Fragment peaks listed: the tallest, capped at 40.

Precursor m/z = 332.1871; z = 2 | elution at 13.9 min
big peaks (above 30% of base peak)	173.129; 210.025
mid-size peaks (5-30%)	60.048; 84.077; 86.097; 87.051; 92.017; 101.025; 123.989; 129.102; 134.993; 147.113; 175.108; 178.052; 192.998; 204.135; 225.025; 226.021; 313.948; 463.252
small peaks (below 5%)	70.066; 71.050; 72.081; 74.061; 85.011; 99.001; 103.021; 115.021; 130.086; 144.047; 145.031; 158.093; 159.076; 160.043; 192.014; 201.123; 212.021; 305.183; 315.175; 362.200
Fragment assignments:
72.08	imm V
74.06	imm T
129.10	y1-18
130.09	y1-17
147.11	y1
173.13	a2
201.12	b2
305.18	y3
463.25	y5
Suggested sequence: VTGTSAK
Confidence in the match: 80%
Could also be: n/a

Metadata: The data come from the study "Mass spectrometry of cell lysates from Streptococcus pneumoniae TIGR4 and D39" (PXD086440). Species in the dataset: Streptococcus pneumoniae TIGR4 and Streptococcus pneumoniae D39. Digested with trypsin. The mass spectrometer was Q Exactive HF.